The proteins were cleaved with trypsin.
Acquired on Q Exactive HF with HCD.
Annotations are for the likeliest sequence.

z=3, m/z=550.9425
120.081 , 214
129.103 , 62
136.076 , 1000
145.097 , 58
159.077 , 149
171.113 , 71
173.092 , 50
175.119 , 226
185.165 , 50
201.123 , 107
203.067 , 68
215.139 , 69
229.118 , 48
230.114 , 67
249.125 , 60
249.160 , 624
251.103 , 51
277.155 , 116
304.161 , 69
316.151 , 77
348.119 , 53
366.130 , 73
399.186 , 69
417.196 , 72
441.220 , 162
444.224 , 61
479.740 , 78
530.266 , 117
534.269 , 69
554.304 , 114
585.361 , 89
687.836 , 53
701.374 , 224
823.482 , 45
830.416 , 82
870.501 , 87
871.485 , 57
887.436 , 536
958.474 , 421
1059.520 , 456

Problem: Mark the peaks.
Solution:
175.119,y1
304.161,y2
441.220,y3
554.304,y4
701.374,y5
830.416,y6
887.436,y7
444.224,y7++
958.474,y8
479.740,y8++
1059.520,y9
530.266,y9++
687.836,y12++
277.155,b2
249.160,a2
145.097,int TA-CO
173.092,int TA
201.123,int DI-CO
203.067,int SD
215.139,int IT
229.118,int DI
230.114,int TAG
251.103,int YS
316.151,int SDI
348.119,int YSD-H2O
366.130,int YSD
417.196,int SDIT
120.081,imm F
136.076,imm Y

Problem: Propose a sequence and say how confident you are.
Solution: LYSDITAGEFLHER
Conf.: 99%

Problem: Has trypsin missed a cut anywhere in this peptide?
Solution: Missed sites: 0.

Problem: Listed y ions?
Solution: y1, y2, y3, y4, y5, y6, y7, y8, y9 and y12.

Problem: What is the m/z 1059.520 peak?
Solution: The signal at m/z 1059.520 corresponds to y9, namely the last 9 residues (TAGEFLHER), charge 1+.